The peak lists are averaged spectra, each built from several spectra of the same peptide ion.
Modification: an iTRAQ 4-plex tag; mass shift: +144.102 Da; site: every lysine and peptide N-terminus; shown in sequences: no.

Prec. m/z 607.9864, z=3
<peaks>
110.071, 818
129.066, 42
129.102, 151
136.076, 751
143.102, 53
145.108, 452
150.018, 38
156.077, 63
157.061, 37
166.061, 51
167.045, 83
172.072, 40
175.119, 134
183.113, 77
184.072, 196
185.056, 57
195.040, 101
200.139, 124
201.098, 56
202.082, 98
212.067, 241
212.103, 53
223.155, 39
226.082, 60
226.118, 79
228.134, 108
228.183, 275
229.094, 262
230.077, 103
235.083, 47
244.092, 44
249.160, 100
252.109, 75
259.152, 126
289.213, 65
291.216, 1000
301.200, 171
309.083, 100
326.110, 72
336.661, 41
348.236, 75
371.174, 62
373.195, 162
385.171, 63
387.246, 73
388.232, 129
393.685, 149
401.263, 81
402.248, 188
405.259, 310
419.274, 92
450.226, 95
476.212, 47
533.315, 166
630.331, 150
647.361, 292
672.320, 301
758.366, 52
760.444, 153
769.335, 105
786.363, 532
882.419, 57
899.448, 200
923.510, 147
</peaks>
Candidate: NNANNNLYINNQK
Conf.: secure
Modified residues: only the fixed ones
Calculated monoisotopic mass: 1820.9373 Da
Backbone bonds with an ion: 10 of 12
Residues the ladder does not order: A3-N5
Assigned peaks: imm(Y) = 136.08 | cleaved tag = 145.11 | internal NL-CO = 200.14 | internal NN-CO = 201.10 | internal NL = 228.13 | internal NN = 229.09 | b(1) = 259.15 | y(1) = 291.22 | b(2) = 373.20 | y(2)-H2O = 401.26 | y(2)-NH3 = 402.25 | y(2) = 419.27 | y(3) = 533.32 | y(4)-NH3 = 630.33 | y(4) = 647.36 | b(5) = 672.32 | a(6) = 758.37 | y(5) = 760.44 | b(6)-NH3 = 769.34 | b(6) = 786.36 | b(7)-NH3 = 882.42 | b(7) = 899.45 | y(6) = 923.51

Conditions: The sample was prepared from Plasmodium falciparum. Ions fragmented via HCD.